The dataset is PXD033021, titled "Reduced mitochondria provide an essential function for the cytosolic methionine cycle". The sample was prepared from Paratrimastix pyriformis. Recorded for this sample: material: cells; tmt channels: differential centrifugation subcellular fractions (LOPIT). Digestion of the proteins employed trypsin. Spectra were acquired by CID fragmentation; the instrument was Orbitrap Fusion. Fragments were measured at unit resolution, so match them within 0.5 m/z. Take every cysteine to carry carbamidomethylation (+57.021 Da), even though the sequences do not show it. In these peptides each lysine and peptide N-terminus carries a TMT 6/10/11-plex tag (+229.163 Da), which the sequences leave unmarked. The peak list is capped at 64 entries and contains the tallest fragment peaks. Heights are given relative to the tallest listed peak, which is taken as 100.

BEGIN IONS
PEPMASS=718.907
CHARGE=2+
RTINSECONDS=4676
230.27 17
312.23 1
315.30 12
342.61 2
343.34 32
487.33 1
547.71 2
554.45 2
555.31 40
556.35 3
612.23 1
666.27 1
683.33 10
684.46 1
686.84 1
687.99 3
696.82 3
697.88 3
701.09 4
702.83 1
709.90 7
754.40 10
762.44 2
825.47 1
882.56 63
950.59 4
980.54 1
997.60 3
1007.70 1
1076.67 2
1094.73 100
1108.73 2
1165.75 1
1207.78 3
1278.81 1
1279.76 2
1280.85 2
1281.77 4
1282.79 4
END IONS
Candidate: LPDGAAPVGTGPR
Match probability: 0.99
Mods: only the fixed ones; Calculated monoisotopic mass: 1435.7986 Da; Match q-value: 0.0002; Protein match: Microtubule-associated protein (PAPYR_2666, A0ABQ8UT06); Protein positions: 1443-1455; Protein's organism: Paratrimastix pyriformis; Order taken from the database: G4-A6, P7-V8, P12-R13
Peak labels: 1094.73 = y12, 882.56 = y10, 555.31 = b3, 343.34 = b1, 315.30 = a1, 683.33 = y7 or b5, 754.40 = y8 or b6, 709.90 = parent-H2O++, 950.59 = b8, 556.35 = b3 13C, 997.60 = y11, 1108.73 = b10, 342.61 = y7++, 1007.70 = b9, 1165.75 = b11, 487.33 = y5